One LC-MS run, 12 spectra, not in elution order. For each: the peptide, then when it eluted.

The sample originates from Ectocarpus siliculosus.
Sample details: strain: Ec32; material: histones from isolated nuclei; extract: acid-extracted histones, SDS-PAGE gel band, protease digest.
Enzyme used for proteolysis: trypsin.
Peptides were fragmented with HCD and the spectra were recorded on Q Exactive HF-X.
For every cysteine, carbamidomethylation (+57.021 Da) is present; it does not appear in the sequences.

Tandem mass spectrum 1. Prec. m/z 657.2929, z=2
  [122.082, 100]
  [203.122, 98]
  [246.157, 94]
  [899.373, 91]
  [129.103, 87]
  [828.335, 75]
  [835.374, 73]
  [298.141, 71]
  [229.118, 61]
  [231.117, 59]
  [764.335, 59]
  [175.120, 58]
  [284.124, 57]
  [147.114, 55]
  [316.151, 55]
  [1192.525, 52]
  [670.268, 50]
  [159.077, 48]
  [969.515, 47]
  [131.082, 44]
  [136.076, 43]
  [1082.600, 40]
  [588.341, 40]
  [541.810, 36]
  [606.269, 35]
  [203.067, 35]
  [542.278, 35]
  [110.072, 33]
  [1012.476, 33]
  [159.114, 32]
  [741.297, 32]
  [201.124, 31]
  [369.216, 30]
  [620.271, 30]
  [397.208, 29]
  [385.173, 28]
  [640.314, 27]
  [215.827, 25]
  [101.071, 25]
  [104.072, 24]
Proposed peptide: LDSVASAGM[+15.9949]GM[+15.9949]SR 0.99
Fragment matches:
  [122.082, 100] = none
  [203.122, 98] = none
  [246.157, 94] = none
  [899.373, 91] = y9+
  [129.103, 87] = none
  [828.335, 75] = y8+
  [835.374, 73] = y9-CH4SO+
  [298.141, 71] = b3-H2O+
  [229.118, 61] = b2+
  [231.117, 59] = none
  [764.335, 59] = y8-CH4SO+
  [175.120, 58] = y1+
  [284.124, 57] = none
  [147.114, 55] = none
  [316.151, 55] = b3+
  [1192.525, 52] = none
  [670.268, 50] = y6+
  [159.077, 48] = none
  [969.515, 47] = none
  [131.082, 44] = none
  [136.076, 43] = none
  [1082.600, 40] = none
  [588.341, 40] = none
  [541.810, 36] = none
  [606.269, 35] = y6-CH4SO+
  [203.067, 35] = none
  [542.278, 35] = none
  [110.072, 33] = none
  [1012.476, 33] = none
  [159.114, 32] = none
  [741.297, 32] = y7+
  [201.124, 31] = a2+
  [369.216, 30] = none
  [620.271, 30] = none
  [397.208, 29] = b4-H2O+
  [385.173, 28] = none
  [640.314, 27] = none
  [215.827, 25] = none
  [101.071, 25] = none
  [104.072, 24] = none
Retention time: 27.3 min

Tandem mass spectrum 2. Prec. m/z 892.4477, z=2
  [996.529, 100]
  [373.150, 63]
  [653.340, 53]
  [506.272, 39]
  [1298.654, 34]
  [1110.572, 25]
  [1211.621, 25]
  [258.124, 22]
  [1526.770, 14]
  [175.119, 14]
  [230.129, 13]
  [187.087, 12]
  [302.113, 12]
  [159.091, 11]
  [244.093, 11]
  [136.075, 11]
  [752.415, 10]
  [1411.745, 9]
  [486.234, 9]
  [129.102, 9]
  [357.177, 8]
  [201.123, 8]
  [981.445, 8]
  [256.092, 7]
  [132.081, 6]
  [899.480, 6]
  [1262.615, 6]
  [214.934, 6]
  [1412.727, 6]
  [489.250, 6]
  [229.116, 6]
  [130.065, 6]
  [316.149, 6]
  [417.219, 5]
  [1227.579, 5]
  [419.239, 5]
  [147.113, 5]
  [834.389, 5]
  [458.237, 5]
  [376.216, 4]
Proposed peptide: AWDLSTNPFVFPYAR 0.99
Fragment matches:
  [996.529, 100] = y8+
  [373.150, 63] = b3+
  [653.340, 53] = y5+
  [506.272, 39] = y4+
  [1298.654, 34] = y11+
  [1110.572, 25] = y9+
  [1211.621, 25] = y10+
  [258.124, 22] = b2+
  [1526.770, 14] = y13+
  [175.119, 14] = y1+
  [230.129, 13] = a2+
  [187.087, 12] = none
  [302.113, 12] = int WD
  [159.091, 11] = imm W
  [244.093, 11] = none
  [136.075, 11] = imm Y
  [752.415, 10] = y6+
  [1411.745, 9] = y12+
  [486.234, 9] = b4+
  [129.102, 9] = none
  [357.177, 8] = none
  [201.123, 8] = int LS
  [981.445, 8] = none
  [256.092, 7] = none
  [132.081, 6] = none
  [899.480, 6] = y7+
  [1262.615, 6] = none
  [214.934, 6] = none
  [1412.727, 6] = none
  [489.250, 6] = y4-NH3+
  [229.116, 6] = int DL
  [130.065, 6] = none
  [316.149, 6] = int DLS
  [417.219, 5] = none
  [1227.579, 5] = none
  [419.239, 5] = none
  [147.113, 5] = none
  [834.389, 5] = none
  [458.237, 5] = a4+
  [376.216, 4] = none
Retention time: 94.0 min

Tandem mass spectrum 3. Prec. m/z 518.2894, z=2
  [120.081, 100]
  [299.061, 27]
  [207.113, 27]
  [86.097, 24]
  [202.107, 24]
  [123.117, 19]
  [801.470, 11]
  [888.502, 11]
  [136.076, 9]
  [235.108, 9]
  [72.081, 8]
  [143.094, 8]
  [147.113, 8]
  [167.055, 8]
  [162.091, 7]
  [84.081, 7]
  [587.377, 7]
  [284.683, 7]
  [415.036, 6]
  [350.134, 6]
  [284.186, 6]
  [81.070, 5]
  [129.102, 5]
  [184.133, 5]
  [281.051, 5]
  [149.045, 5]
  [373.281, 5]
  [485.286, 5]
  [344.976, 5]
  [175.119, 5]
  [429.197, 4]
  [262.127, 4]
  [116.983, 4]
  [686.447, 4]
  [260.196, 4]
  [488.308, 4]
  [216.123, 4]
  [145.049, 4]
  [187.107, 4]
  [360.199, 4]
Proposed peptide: FSDVVDLLK 0.99
Fragment matches:
  [120.081, 100] = imm F
  [299.061, 27] = none
  [207.113, 27] = a2+
  [86.097, 24] = imm L/I
  [202.107, 24] = none
  [123.117, 19] = none
  [801.470, 11] = y7+
  [888.502, 11] = y8+
  [136.076, 9] = none
  [235.108, 9] = b2+
  [72.081, 8] = imm V
  [143.094, 8] = none
  [147.113, 8] = y1+
  [167.055, 8] = none
  [162.091, 7] = none
  [84.081, 7] = imm K-NH3
  [587.377, 7] = y5+
  [284.683, 7] = none
  [415.036, 6] = none
  [350.134, 6] = b3+
  [284.186, 6] = none
  [81.070, 5] = none
  [129.102, 5] = y1-H2O+
  [184.133, 5] = none
  [281.051, 5] = none
  [149.045, 5] = none
  [373.281, 5] = y3+
  [485.286, 5] = none
  [344.976, 5] = none
  [175.119, 5] = none
  [429.197, 4] = int DVVD
  [262.127, 4] = none
  [116.983, 4] = none
  [686.447, 4] = y6+
  [260.196, 4] = y2+
  [488.308, 4] = y4+
  [216.123, 4] = none
  [145.049, 4] = none
  [187.107, 4] = none
  [360.199, 4] = none
Retention time: 72.5 min

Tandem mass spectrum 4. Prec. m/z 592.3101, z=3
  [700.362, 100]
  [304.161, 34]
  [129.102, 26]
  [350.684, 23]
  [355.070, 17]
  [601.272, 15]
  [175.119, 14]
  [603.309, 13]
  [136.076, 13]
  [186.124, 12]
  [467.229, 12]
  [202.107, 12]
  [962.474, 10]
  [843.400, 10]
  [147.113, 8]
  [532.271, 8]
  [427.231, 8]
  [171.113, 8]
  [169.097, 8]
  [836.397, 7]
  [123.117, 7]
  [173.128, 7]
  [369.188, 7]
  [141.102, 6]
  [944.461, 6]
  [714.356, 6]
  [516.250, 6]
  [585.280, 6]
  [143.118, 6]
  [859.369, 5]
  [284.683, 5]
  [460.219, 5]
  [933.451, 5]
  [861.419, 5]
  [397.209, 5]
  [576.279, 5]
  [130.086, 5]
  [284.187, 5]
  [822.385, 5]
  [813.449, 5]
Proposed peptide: IGKPTFGCTLPALDER 0.99
Fragment matches:
  [700.362, 100] = y6+
  [304.161, 34] = y2+
  [129.102, 26] = none
  [350.684, 23] = y6++
  [355.070, 17] = none
  [601.272, 15] = none
  [175.119, 14] = y1+
  [603.309, 13] = y5+
  [136.076, 13] = none
  [186.124, 12] = int GK
  [467.229, 12] = none
  [202.107, 12] = none
  [962.474, 10] = b9+
  [843.400, 10] = none
  [147.113, 8] = none
  [532.271, 8] = y4+
  [427.231, 8] = none
  [171.113, 8] = b2+
  [169.097, 8] = int PA
  [836.397, 7] = none
  [123.117, 7] = none
  [173.128, 7] = none
  [369.188, 7] = none
  [141.102, 6] = b3-H2O++
  [944.461, 6] = b9-H2O+
  [714.356, 6] = none
  [516.250, 6] = none
  [585.280, 6] = none
  [143.118, 6] = a2+
  [859.369, 5] = none
  [284.683, 5] = none
  [460.219, 5] = none
  [933.451, 5] = none
  [861.419, 5] = none
  [397.209, 5] = int PALD
  [576.279, 5] = none
  [130.086, 5] = none
  [284.187, 5] = none
  [822.385, 5] = none
  [813.449, 5] = y7+
Retention time: 57.2 min

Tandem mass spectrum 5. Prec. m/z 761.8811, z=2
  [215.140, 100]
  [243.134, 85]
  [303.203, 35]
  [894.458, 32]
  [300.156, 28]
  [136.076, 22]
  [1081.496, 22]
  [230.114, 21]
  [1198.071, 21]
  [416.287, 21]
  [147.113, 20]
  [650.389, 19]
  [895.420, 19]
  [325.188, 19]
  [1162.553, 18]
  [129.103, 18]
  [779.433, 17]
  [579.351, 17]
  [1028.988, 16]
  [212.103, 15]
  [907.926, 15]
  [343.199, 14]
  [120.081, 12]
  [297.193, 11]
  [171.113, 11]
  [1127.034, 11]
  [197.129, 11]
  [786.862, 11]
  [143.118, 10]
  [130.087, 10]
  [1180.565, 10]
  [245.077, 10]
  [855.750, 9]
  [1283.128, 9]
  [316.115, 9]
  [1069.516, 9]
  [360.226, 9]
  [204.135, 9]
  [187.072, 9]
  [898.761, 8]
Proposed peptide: GATIVWGDFSEGVGK 0.99
Fragment matches:
  [215.140, 100] = none
  [243.134, 85] = none
  [303.203, 35] = y3+
  [894.458, 32] = none
  [300.156, 28] = none
  [136.076, 22] = none
  [1081.496, 22] = y10+
  [230.114, 21] = b3+
  [1198.071, 21] = none
  [416.287, 21] = none
  [147.113, 20] = y1+
  [650.389, 19] = none
  [895.420, 19] = y9+
  [325.188, 19] = b4-H2O+
  [1162.553, 18] = y11-H2O+
  [129.103, 18] = y1-H2O+
  [779.433, 17] = none
  [579.351, 17] = none
  [1028.988, 16] = none
  [212.103, 15] = b3-H2O+
  [907.926, 15] = none
  [343.199, 14] = b4+
  [120.081, 12] = imm F
  [297.193, 11] = none
  [171.113, 11] = none
  [1127.034, 11] = none
  [197.129, 11] = none
  [786.862, 11] = none
  [143.118, 10] = none
  [130.087, 10] = y1-NH3+
  [1180.565, 10] = y11+
  [245.077, 10] = none
  [855.750, 9] = none
  [1283.128, 9] = none
  [316.115, 9] = none
  [1069.516, 9] = none
  [360.226, 9] = y4+
  [204.135, 9] = y2+
  [187.072, 9] = none
  [898.761, 8] = none
Retention time: 71.7 min

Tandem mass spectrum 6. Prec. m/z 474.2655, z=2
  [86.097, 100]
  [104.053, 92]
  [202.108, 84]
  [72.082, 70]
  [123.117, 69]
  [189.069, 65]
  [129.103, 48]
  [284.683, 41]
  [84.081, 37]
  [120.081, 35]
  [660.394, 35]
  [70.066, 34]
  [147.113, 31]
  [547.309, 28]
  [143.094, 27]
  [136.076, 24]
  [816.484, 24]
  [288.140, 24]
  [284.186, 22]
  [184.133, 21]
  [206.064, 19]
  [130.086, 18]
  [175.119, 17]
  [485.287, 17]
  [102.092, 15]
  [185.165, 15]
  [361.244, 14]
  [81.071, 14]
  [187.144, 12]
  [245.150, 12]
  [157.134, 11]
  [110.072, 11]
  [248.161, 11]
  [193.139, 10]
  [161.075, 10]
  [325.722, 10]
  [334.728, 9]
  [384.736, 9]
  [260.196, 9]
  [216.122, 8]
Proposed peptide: MGVLADTLK 0.99
Fragment matches:
  [86.097, 100] = imm L/I
  [104.053, 92] = imm M
  [202.108, 84] = none
  [72.082, 70] = imm V
  [123.117, 69] = none
  [189.069, 65] = b2+
  [129.103, 48] = y1-H2O+
  [284.683, 41] = none
  [84.081, 37] = imm K-NH3
  [120.081, 35] = none
  [660.394, 35] = y6+
  [70.066, 34] = none
  [147.113, 31] = y1+
  [547.309, 28] = y5+
  [143.094, 27] = none
  [136.076, 24] = none
  [816.484, 24] = y8+
  [288.140, 24] = b3+
  [284.186, 22] = none
  [184.133, 21] = none
  [206.064, 19] = none
  [130.086, 18] = y1-NH3+
  [175.119, 17] = none
  [485.287, 17] = none
  [102.092, 15] = none
  [185.165, 15] = none
  [361.244, 14] = y3+
  [81.071, 14] = none
  [187.144, 12] = none
  [245.150, 12] = none
  [157.134, 11] = none
  [110.072, 11] = none
  [248.161, 11] = none
  [193.139, 10] = none
  [161.075, 10] = a2+
  [325.722, 10] = none
  [334.728, 9] = none
  [384.736, 9] = none
  [260.196, 9] = y2+
  [216.122, 8] = none
Retention time: 50.7 min

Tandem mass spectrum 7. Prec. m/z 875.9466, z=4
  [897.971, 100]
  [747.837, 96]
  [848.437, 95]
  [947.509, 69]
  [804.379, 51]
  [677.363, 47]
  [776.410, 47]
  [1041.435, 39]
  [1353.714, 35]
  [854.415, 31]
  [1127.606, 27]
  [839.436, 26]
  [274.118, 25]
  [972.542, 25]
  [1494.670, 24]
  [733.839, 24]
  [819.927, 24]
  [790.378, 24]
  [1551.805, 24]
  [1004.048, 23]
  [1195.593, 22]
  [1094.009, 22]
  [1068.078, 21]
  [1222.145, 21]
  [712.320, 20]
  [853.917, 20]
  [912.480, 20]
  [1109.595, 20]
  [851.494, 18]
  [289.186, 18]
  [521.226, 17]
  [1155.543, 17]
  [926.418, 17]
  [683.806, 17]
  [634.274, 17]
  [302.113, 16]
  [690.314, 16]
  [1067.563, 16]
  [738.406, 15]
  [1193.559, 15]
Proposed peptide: DWKEMVHDPEVGAIVVGSPTPFHAEQIIEAAK 0.99
Fragment matches:
  [897.971, 100] = y17++
  [747.837, 96] = b13++
  [848.437, 95] = y16++
  [947.509, 69] = y18++
  [804.379, 51] = b14++
  [677.363, 47] = y12++
  [776.410, 47] = y14++
  [1041.435, 39] = b8+
  [1353.714, 35] = y12+
  [854.415, 31] = b15++ 13C
  [1127.606, 27] = none
  [839.436, 26] = y16-H2O++
  [274.118, 25] = a2+
  [972.542, 25] = y9+
  [1494.670, 24] = b13+
  [733.839, 24] = none
  [819.927, 24] = y15++
  [790.378, 24] = none
  [1551.805, 24] = y14+
  [1004.048, 23] = y19++
  [1195.593, 22] = none
  [1094.009, 22] = none
  [1068.078, 21] = y21++
  [1222.145, 21] = y24-NH3++
  [712.320, 20] = b12++
  [853.917, 20] = b15++
  [912.480, 20] = none
  [1109.595, 20] = y10+
  [851.494, 18] = none
  [289.186, 18] = y3+
  [521.226, 17] = b8++
  [1155.543, 17] = none
  [926.418, 17] = b7+
  [683.806, 17] = b11++
  [634.274, 17] = b10++
  [302.113, 16] = b2+
  [690.314, 16] = none
  [1067.563, 16] = none
  [738.406, 15] = none
  [1193.559, 15] = none
Retention time: 81.7 min

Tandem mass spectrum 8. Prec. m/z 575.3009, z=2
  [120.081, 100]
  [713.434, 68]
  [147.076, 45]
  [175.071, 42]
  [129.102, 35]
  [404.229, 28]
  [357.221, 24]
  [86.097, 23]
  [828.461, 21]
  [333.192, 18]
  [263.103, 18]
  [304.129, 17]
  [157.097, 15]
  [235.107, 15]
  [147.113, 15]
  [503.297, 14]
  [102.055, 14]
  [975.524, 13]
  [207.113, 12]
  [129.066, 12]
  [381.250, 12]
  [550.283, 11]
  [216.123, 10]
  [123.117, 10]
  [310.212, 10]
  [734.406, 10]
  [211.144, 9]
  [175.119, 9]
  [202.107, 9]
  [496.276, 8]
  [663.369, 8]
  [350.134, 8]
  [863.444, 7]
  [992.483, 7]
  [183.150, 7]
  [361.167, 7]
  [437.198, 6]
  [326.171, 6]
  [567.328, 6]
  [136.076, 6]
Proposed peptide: SSFDPLVAWK 0.99
Fragment matches:
  [120.081, 100] = imm F
  [713.434, 68] = y6+
  [147.076, 45] = a2+
  [175.071, 42] = b2+
  [129.102, 35] = y1-H2O+
  [404.229, 28] = y3+
  [357.221, 24] = y6++
  [86.097, 23] = imm L/I
  [828.461, 21] = y7+
  [333.192, 18] = y2+
  [263.103, 18] = int FD
  [304.129, 17] = b3-H2O+
  [157.097, 15] = none
  [235.107, 15] = int SF
  [147.113, 15] = y1+
  [503.297, 14] = y4+
  [102.055, 14] = none
  [975.524, 13] = y8+
  [207.113, 12] = int SF-CO
  [129.066, 12] = none
  [381.250, 12] = int PLVA
  [550.283, 11] = none
  [216.123, 10] = none
  [123.117, 10] = none
  [310.212, 10] = int PLV
  [734.406, 10] = none
  [211.144, 9] = int PL
  [175.119, 9] = none
  [202.107, 9] = none
  [496.276, 8] = none
  [663.369, 8] = none
  [350.134, 8] = int SFD
  [863.444, 7] = none
  [992.483, 7] = none
  [183.150, 7] = int PL-CO
  [361.167, 7] = none
  [437.198, 6] = none
  [326.171, 6] = int DPL
  [567.328, 6] = int PLVAW
  [136.076, 6] = none
Retention time: 72.7 min

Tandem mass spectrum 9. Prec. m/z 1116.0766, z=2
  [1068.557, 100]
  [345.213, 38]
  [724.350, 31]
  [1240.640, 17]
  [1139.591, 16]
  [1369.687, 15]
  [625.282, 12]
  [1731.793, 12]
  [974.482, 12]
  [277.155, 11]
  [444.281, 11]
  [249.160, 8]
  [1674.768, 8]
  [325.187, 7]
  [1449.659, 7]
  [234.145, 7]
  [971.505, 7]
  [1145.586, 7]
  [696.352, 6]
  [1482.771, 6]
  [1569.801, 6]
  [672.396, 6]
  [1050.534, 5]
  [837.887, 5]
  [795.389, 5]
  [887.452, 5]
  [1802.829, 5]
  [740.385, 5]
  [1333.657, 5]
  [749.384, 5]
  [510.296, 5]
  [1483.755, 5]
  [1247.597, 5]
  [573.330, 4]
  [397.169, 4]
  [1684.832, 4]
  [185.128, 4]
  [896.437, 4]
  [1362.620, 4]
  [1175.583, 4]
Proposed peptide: LYLGTNSLETAPPSDVEVPTK 0.99
Fragment matches:
  [1068.557, 100] = y10+
  [345.213, 38] = y3+
  [724.350, 31] = none
  [1240.640, 17] = y12+
  [1139.591, 16] = y11+
  [1369.687, 15] = y13+
  [625.282, 12] = int PPSDVE
  [1731.793, 12] = none
  [974.482, 12] = b9-NH3+
  [277.155, 11] = b2+
  [444.281, 11] = y4+
  [249.160, 8] = a2+
  [1674.768, 8] = none
  [325.187, 7] = none
  [1449.659, 7] = none
  [234.145, 7] = none
  [971.505, 7] = y9+
  [1145.586, 7] = b11-H2O+
  [696.352, 6] = none
  [1482.771, 6] = y14+
  [1569.801, 6] = y15+
  [672.396, 6] = y6+
  [1050.534, 5] = none
  [837.887, 5] = none
  [795.389, 5] = none
  [887.452, 5] = none
  [1802.829, 5] = none
  [740.385, 5] = none
  [1333.657, 5] = none
  [749.384, 5] = b7+
  [510.296, 5] = none
  [1483.755, 5] = none
  [1247.597, 5] = none
  [573.330, 4] = none
  [397.169, 4] = int PPSD
  [1684.832, 4] = none
  [185.128, 4] = none
  [896.437, 4] = none
  [1362.620, 4] = none
  [1175.583, 4] = none
Retention time: 70.3 min

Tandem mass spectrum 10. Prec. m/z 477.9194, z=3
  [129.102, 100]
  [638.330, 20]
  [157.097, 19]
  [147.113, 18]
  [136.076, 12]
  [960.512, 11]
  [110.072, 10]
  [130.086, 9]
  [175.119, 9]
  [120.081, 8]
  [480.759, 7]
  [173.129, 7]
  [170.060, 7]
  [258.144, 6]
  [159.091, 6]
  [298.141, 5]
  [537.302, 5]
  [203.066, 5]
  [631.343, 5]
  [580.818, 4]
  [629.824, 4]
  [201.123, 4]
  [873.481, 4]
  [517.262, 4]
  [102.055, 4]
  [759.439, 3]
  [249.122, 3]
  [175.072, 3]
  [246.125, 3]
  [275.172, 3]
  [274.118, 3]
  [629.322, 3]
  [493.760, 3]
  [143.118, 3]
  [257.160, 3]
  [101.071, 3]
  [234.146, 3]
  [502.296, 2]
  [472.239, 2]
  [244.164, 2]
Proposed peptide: GVDSISNKENLQK 0.99
Fragment matches:
  [129.102, 100] = a2+
  [638.330, 20] = y11++
  [157.097, 19] = b2+
  [147.113, 18] = y1+
  [136.076, 12] = none
  [960.512, 11] = y8+
  [110.072, 10] = none
  [130.086, 9] = y1-NH3+
  [175.119, 9] = none
  [120.081, 8] = none
  [480.759, 7] = y8++
  [173.129, 7] = int SI-CO
  [170.060, 7] = none
  [258.144, 6] = y2-NH3+
  [159.091, 6] = none
  [298.141, 5] = none
  [537.302, 5] = y9++
  [203.066, 5] = int DS
  [631.343, 5] = y5+
  [580.818, 4] = y10++
  [629.824, 4] = y11-NH3++
  [201.123, 4] = int SI
  [873.481, 4] = y7+
  [517.262, 4] = none
  [102.055, 4] = imm E
  [759.439, 3] = y6+
  [249.122, 3] = none
  [175.072, 3] = int DS-CO
  [246.125, 3] = none
  [275.172, 3] = y2+
  [274.118, 3] = none
  [629.322, 3] = y11-H2O++
  [493.760, 3] = none
  [143.118, 3] = none
  [257.160, 3] = y2-H2O+
  [101.071, 3] = imm Q
  [234.146, 3] = none
  [502.296, 2] = y4+
  [472.239, 2] = b5+
  [244.164, 2] = none
Retention time: 27.1 min

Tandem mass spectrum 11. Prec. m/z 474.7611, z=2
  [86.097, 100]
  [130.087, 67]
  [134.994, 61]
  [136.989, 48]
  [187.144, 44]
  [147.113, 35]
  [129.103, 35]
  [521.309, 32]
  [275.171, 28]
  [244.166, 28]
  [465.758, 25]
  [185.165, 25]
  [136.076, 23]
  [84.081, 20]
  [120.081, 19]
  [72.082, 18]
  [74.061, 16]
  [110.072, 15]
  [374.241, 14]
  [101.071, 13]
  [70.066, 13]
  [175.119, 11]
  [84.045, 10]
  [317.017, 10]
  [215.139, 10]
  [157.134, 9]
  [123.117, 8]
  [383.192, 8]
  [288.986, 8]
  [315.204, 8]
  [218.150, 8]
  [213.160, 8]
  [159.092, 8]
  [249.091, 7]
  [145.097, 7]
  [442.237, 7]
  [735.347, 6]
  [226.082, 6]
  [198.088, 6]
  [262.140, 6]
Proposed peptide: QDAIFVGAK 0.99
Fragment matches:
  [86.097, 100] = imm L/I
  [130.087, 67] = y1-NH3+
  [134.994, 61] = none
  [136.989, 48] = none
  [187.144, 44] = none
  [147.113, 35] = y1+
  [129.103, 35] = y1-H2O+
  [521.309, 32] = y5+
  [275.171, 28] = y3+
  [244.166, 28] = none
  [465.758, 25] = prec-H2O++
  [185.165, 25] = none
  [136.076, 23] = none
  [84.081, 20] = imm K-NH3
  [120.081, 19] = imm F
  [72.082, 18] = imm V
  [74.061, 16] = none
  [110.072, 15] = none
  [374.241, 14] = y4+
  [101.071, 13] = a1+
  [70.066, 13] = none
  [175.119, 11] = none
  [84.045, 10] = imm Q-NH3
  [317.017, 10] = none
  [215.139, 10] = none
  [157.134, 9] = none
  [123.117, 8] = none
  [383.192, 8] = none
  [288.986, 8] = none
  [315.204, 8] = none
  [218.150, 8] = y2+
  [213.160, 8] = none
  [159.092, 8] = none
  [249.091, 7] = none
  [145.097, 7] = none
  [442.237, 7] = none
  [735.347, 6] = none
  [226.082, 6] = b2-H2O+
  [198.088, 6] = none
  [262.140, 6] = none
Retention time: 42.3 min

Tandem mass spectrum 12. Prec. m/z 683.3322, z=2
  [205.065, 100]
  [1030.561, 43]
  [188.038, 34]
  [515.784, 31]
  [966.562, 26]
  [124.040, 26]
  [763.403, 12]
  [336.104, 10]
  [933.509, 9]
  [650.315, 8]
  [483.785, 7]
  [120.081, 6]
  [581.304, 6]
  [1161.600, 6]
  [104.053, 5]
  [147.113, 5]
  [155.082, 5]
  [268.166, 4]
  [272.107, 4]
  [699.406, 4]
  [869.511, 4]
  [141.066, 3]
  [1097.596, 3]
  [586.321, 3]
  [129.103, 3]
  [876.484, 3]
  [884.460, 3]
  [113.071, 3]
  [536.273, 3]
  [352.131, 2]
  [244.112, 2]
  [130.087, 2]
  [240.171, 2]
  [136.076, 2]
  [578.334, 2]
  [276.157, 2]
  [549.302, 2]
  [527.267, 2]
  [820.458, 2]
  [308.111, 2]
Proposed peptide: GM[+15.9949]MPGILNM[+15.9949]LEK 0.99
Fragment matches:
  [205.065, 100] = b2+
  [1030.561, 43] = y9+
  [188.038, 34] = none
  [515.784, 31] = y9++
  [966.562, 26] = y9-CH4SO+
  [124.040, 26] = none
  [763.403, 12] = y6+
  [336.104, 10] = b3+
  [933.509, 9] = y8+
  [650.315, 8] = y5+
  [483.785, 7] = y9-CH4SO++
  [120.081, 6] = none
  [581.304, 6] = y10++
  [1161.600, 6] = y10+
  [104.053, 5] = imm M
  [147.113, 5] = y1+
  [155.082, 5] = int PG
  [268.166, 4] = int PGI
  [272.107, 4] = b3-CH4SO+
  [699.406, 4] = y6-CH4SO+
  [869.511, 4] = y8-CH4SO+
  [141.066, 3] = b2-CH4SO+
  [1097.596, 3] = y10-CH4SO+
  [586.321, 3] = y5-CH4SO+
  [129.103, 3] = y1-H2O+
  [876.484, 3] = y7+
  [884.460, 3] = none
  [113.071, 3] = none
  [536.273, 3] = y4+
  [352.131, 2] = none
  [244.112, 2] = none
  [130.087, 2] = y1-NH3+
  [240.171, 2] = none
  [136.076, 2] = none
  [578.334, 2] = none
  [276.157, 2] = y2+
  [549.302, 2] = y10-CH4SO++
  [527.267, 2] = none
  [820.458, 2] = none
  [308.111, 2] = a3+
Retention time: 65.2 min